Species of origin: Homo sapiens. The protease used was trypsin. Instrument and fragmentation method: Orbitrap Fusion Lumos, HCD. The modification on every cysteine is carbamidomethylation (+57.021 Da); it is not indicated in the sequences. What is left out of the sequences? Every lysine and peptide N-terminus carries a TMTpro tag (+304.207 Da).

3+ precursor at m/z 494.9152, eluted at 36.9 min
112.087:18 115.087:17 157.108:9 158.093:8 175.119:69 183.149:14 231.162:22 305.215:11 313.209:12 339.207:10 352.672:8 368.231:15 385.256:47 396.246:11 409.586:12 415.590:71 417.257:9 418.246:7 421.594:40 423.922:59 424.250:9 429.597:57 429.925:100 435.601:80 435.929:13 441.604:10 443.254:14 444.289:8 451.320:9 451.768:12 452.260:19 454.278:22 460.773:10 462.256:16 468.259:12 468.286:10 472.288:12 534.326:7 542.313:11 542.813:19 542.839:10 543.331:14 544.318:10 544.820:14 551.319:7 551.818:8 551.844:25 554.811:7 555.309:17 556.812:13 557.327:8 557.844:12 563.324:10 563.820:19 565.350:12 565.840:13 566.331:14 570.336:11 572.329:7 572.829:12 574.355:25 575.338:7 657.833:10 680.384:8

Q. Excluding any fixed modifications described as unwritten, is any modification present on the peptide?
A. Yes, it has phosphorylation on S3 and phosphorylation on S5.

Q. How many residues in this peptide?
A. 8 residues in total.

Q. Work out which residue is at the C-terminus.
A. That is arginine (R).

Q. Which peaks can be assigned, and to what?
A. 175.119 is y1+, 385.256 is y3+, 231.162 is b1++, 157.108 is y1-H2O+, 158.093 is y1-NH3+, 368.231 is y3-NH3+, 454.278 is y4-H3PO4+, 339.207 is b3-H3PO4++, 417.257 is b4-H3PO4++, 462.256 is precursor-H3PO4+++, 112.087 is immonium R-NH3, 305.215 is cleaved tag

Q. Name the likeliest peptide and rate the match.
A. RFS(ph)RS(ph)PIR
ID confidence: confident
Lower-ranked matches: none found